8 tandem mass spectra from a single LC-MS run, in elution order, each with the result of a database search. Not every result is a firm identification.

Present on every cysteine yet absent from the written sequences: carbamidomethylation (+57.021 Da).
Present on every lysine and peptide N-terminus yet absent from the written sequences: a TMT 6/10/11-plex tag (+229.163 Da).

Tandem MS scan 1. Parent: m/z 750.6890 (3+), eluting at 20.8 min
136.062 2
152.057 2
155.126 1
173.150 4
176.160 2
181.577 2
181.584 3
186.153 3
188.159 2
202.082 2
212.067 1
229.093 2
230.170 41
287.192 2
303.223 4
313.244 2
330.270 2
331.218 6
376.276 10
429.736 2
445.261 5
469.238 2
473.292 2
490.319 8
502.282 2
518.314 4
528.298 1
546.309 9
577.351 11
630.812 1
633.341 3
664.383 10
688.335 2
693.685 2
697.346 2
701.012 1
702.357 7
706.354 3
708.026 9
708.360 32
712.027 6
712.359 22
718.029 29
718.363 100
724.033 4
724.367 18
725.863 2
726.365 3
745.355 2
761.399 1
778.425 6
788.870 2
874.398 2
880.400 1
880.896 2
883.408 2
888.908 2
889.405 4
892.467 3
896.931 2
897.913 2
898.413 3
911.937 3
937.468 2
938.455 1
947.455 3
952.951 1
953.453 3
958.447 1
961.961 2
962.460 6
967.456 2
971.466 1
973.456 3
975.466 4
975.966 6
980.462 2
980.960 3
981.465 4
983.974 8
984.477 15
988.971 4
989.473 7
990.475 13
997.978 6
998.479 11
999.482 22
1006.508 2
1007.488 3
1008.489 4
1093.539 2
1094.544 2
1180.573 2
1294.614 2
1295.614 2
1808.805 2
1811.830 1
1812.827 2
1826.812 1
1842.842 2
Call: TNTSS(+79.97)RNSSNNNSSNK 0.95
Peak labels: whole tag = 230.170, precursor-H3PO4+++ = 718.029, y3 = 577.351, y1 = 376.276, y4 = 664.383, b3 = 546.309, y2 = 490.319, b5-H3PO4 = 702.357, b1 = 331.218, y5 = 778.425, b2 = 445.261, a3 = 518.314, a1 = 303.223, y6 = 892.467, b4 = 633.341, y11++ 13C = 726.365, y7 = 1006.508, y10 13C = 1295.614, y2-NH3 = 473.292, b6-H3PO4++ = 429.736, y8 13C = 1094.544, y9 = 1180.573, y11++ = 725.863, y8 = 1093.539, y10 = 1294.614, b15-H3PO4++ = 888.908, y5-NH3 = 761.399, b10-H3PO4++ = 630.812, b3-H2O = 528.298

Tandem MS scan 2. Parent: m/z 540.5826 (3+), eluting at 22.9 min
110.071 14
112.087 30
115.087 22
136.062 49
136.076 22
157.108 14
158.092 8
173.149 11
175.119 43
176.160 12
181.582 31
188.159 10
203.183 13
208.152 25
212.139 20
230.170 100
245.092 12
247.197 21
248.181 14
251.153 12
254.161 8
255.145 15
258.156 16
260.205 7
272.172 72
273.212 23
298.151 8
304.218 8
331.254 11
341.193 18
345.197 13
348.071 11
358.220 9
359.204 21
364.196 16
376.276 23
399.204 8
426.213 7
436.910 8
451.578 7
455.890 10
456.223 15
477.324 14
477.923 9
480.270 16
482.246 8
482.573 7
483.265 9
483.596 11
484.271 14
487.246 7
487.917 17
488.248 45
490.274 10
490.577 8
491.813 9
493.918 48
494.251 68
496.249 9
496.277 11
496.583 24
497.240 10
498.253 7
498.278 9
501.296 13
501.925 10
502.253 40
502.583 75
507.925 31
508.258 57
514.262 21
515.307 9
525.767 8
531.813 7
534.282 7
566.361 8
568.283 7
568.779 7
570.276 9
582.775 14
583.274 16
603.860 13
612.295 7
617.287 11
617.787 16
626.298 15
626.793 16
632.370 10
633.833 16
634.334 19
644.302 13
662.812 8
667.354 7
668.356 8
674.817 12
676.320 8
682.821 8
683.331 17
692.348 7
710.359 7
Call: DRCYS(+79.97)NRSPR 0.80; or DRCYSNRS(+79.97)PR 0.15
Peak labels for the first candidate: whole tag = 230.170, y2 = 272.172, y1 = 175.119, precursor-H3PO4+++ = 507.925, imm(R-NH3) = 112.087, imm(Y) = 136.076, y3 = 359.204, y3-H2O = 341.193, y4++ = 258.156, y2-NH3 = 255.145, b2-NH3 = 484.271, y1-H2O = 157.108, b3-NH3 = 644.302, b1 = 345.197, b2 = 501.296, b2++ = 251.153, y4-NH3 = 498.278, y4 = 515.307, y1-NH3 = 158.092, y2-H2O = 254.161

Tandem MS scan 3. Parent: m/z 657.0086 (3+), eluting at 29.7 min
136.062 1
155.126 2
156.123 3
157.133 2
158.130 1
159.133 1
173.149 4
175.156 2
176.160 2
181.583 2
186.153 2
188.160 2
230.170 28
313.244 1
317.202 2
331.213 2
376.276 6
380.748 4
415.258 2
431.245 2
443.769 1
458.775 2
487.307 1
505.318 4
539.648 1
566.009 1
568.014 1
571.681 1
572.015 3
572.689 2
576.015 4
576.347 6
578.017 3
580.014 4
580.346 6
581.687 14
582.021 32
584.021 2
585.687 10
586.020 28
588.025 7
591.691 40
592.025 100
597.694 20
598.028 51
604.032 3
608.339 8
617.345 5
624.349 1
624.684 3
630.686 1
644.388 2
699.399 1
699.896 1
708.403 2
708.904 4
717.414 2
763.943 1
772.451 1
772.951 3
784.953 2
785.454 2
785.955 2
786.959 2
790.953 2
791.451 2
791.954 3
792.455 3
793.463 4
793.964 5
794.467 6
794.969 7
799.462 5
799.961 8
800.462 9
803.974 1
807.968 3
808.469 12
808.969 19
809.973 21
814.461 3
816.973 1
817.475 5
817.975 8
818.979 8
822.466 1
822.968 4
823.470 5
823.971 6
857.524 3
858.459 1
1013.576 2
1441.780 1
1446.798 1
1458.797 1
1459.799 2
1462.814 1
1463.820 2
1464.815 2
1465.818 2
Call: SNKS(+79.97)SS(+79.97)VREK 0.75; or SNKS(+79.97)S(+79.97)SVREK 0.10; or SNKSS(+79.97)S(+79.97)VREK 0.05
Peak labels for the first candidate: whole tag = 230.170, y1 = 376.276, y4++ = 380.748, y2 = 505.318, b4-H3PO4 = 857.524, y3++ = 331.213, y6-H3PO4++ = 458.775, b1 = 317.202, y3-NH3 = 644.388, y5-H3PO4++ = 415.258, b2 = 431.245, precursor-H3PO4+++ = 624.349, y2-H2O = 487.307

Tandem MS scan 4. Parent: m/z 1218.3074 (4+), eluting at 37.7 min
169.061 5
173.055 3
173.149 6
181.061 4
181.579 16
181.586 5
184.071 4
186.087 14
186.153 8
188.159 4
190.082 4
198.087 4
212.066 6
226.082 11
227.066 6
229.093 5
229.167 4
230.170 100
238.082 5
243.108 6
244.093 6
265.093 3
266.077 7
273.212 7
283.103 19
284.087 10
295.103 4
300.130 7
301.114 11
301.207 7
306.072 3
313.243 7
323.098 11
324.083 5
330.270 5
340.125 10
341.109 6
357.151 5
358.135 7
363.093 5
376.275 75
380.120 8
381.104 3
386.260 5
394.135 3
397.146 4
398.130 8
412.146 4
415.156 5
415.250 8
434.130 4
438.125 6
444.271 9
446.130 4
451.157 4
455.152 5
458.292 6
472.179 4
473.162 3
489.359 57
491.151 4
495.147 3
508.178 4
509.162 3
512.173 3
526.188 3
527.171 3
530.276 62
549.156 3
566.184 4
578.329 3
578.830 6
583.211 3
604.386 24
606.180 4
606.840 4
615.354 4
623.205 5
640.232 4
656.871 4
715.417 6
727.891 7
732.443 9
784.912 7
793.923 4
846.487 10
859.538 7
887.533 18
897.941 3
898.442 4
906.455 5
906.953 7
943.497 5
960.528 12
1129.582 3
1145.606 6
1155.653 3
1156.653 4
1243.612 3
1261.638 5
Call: ANDKPGNGQNNQDGQNDQDGQDGQDGQNNQDGQNNQDIK 0.90
Peak labels: whole tag = 230.170, y1 = 376.275, b3 = 530.276, y2 = 489.359, y3 = 604.386, b4 = 887.533, int GQ = 186.087, y6 = 960.528, int QDG = 301.114, y5 = 846.487, y4 = 732.443, b4++ = 444.271, b2 = 415.250, b1 = 301.207, b13++ 13C = 906.953, int NQD = 358.135, a4 = 859.538, b10++ = 727.891, b11++ = 784.912, a1 = 273.212, int NGQ = 300.130, y8 = 1145.606, int QN = 243.108, y4-NH3 = 715.417, int QD = 244.093, b13++ = 906.455, int NN = 229.093, int NQDG = 415.156, y6-NH3 = 943.497, int QNN = 357.151, b13-NH3++ 13C = 898.442, int NNQD = 472.179, b8++ = 606.840, b7 13C = 1156.653, int DG = 173.055, b7++ = 578.329, int NDQD = 473.162, y9-NH3 = 1243.612, b13-NH3++ = 897.941, b7 = 1155.653

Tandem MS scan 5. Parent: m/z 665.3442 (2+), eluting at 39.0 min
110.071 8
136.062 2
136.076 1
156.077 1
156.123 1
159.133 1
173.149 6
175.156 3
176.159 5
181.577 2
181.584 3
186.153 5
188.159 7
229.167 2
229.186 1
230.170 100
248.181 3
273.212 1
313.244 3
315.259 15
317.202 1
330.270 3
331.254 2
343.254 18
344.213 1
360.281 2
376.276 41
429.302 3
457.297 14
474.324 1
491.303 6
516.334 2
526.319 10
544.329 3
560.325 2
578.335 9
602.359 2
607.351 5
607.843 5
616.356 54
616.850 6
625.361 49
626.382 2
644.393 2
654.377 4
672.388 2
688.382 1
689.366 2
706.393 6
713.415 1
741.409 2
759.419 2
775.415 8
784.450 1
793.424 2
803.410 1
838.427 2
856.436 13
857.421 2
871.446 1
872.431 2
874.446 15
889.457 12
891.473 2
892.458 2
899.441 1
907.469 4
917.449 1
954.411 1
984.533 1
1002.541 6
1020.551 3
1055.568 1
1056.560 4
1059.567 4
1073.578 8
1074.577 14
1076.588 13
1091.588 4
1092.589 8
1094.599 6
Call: LNS(+79.97)QSDK 0.95
Peak labels: whole tag = 230.170, precursor-H3PO4++ = 616.356, y1 = 376.276, b1 = 343.254, a1 = 315.259, b2 = 457.297, b6-H3PO4 = 856.436, y6-H3PO4 = 889.457, b3-H3PO4 = 526.319, y3 = 578.335, y5-H3PO4 = 775.415, y2 = 491.303, y4 = 706.393, b4-H3PO4 = 654.377, a2 = 429.302, b5-H3PO4 = 741.409, y4-NH3 = 689.366, y3-H2O = 560.325, y4-H2O = 688.382, b6 = 954.411

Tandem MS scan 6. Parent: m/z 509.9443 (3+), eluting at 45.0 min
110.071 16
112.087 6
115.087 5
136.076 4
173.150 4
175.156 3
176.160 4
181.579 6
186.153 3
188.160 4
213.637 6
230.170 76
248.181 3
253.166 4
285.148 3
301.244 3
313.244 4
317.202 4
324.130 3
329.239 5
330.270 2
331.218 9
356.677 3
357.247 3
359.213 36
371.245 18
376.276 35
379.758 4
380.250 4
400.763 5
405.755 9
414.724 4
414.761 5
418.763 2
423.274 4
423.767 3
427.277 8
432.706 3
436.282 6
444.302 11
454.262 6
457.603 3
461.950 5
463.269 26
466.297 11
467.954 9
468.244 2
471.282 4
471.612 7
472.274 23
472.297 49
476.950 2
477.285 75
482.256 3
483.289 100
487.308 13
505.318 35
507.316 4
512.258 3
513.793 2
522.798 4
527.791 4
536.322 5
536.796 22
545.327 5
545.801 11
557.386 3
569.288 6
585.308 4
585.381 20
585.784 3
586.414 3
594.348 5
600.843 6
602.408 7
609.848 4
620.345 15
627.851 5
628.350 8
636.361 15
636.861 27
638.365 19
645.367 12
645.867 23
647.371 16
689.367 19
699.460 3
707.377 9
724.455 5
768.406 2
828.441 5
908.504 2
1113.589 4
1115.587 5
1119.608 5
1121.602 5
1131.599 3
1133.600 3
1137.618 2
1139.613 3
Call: EIIRS(+79.97)DEK 0.99
Peak labels: whole tag = 230.170, precursor-H3PO4+++ = 477.285, b2 = 472.297, b1 = 359.213, y2 = 505.318, y1 = 376.276, b6-H3PO4++ = 463.269, b3 = 585.381, y4-H3PO4 = 689.367, b4++ = 371.245, y3 = 620.345, y2-H2O = 487.308, a2 = 444.302, a1 = 331.218, b5-H3PO4++ = 405.755, imm(R-NH3) = 112.087, b4-NH3 = 724.455, y7-H3PO4++ = 536.322, y2++ = 253.166, y7++ = 585.308, b7-H3PO4++ = 527.791, b6++ = 512.258, a3 = 557.386

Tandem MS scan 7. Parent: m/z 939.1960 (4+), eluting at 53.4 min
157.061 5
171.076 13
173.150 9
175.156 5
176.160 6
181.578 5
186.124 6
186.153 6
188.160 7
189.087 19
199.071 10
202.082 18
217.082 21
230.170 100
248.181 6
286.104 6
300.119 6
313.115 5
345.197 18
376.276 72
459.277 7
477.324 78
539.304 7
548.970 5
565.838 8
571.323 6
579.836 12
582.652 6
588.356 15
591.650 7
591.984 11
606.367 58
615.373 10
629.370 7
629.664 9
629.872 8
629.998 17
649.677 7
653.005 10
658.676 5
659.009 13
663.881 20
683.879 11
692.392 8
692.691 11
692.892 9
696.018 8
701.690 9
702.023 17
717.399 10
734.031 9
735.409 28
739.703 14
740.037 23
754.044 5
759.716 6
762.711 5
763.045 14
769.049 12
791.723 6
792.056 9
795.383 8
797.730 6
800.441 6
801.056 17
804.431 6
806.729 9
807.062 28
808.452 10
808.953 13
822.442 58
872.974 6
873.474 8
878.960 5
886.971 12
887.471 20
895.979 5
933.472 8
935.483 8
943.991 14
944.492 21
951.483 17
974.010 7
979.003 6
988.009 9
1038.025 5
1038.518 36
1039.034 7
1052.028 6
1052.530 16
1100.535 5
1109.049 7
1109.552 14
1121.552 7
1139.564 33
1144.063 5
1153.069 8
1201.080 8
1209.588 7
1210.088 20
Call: DREGNKVS(+79.97)GPYENSENSNVTSESEETK 0.99
Peak labels: whole tag = 230.170, y2 = 477.324, y1 = 376.276, y5 = 822.442, y3 = 606.367, y7 = 1038.518, y8 = 1139.564, y4 = 735.409, b13-H3PO4++ 13C = 944.492, b12-H3PO4++ 13C = 887.471, b18-H3PO4++ 13C = 1210.088, b8-H3PO4++ = 663.881, b1 = 345.197, y6 = 951.483, y3-H2O = 588.356, b13-H3PO4++ = 943.991, b16-H3PO4++ 13C = 1109.552, b12-H3PO4++ = 886.971, b6++ = 579.836, y4-H2O = 717.399, b9-H3PO4++ 13C = 692.892, y6-H2O = 933.472, b9-H3PO4++ = 692.392, b7++ 13C = 629.872, b18-H3PO4++ = 1209.588, b7++ = 629.370, y8-H2O = 1121.552, b16-H3PO4++ = 1109.049, b6-NH3++ = 571.323, b15-H3PO4++ = 1052.028, y5-H2O = 804.431

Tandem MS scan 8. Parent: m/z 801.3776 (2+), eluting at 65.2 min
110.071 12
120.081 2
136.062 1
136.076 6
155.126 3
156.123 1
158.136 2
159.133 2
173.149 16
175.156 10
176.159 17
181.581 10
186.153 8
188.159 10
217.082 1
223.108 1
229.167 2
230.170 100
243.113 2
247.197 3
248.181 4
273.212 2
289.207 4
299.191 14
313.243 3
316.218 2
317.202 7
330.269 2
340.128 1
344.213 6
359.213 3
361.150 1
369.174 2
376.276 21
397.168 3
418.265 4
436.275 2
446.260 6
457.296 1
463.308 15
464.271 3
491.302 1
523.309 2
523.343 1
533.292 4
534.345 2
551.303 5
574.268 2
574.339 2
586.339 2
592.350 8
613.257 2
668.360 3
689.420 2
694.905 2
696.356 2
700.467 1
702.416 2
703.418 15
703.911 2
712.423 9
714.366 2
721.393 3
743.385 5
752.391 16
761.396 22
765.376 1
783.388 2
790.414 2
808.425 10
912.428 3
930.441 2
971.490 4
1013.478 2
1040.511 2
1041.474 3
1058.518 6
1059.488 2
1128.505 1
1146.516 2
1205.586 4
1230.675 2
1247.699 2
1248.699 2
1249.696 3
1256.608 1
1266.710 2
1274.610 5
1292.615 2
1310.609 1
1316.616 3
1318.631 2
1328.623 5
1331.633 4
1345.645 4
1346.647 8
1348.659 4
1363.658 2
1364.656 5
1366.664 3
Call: S(+79.97)FSYSEESK 0.98
Peak labels: whole tag = 230.170, y1 = 376.276, precursor-H3PO4++ = 752.391, y2 = 463.308, y5 = 808.425, y3 = 592.350, b2-H3PO4 = 446.260, imm(Y) = 136.076, y7 = 1058.518, y8 = 1205.586, y6 = 971.490, b3-H3PO4 = 533.292, y4 = 721.393, b1 = 397.168, b7-H3PO4 = 1041.474, b6-H3PO4 = 912.428, b4-H3PO4 = 696.356, b5-H3PO4 = 783.388, imm(F) = 120.081, y7-H2O = 1040.511, a1 = 369.174, b3-H2O = 613.257, y5-H2O = 790.414, y3-H2O = 574.339, b8-H3PO4 = 1128.505

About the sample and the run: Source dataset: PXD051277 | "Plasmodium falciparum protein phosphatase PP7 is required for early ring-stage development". The sample is from Plasmodium falciparum 3D7. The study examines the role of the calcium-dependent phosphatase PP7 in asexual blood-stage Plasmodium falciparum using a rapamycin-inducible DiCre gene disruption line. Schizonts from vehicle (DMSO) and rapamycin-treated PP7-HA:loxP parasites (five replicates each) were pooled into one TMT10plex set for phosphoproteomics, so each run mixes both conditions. Sample conditions: strain: 3D7 DiCre PP7-HA:loxP; material: schizonts (saponin-lysed parasite pellet); medium: RPMI 1640 with Albumax II in human erythrocytes; extract: SMOAC phosphopeptide enrichment, basic reversed-phase fractionation; tmt channels: vehicle (DMSO) vs rapamycin-induced PP7 disruption, 5 each; fraction: fraction 4. The proteins were cleaved with trypsin. Tandem mass spectra were obtained on Orbitrap Eclipse by means of HCD fragmentation.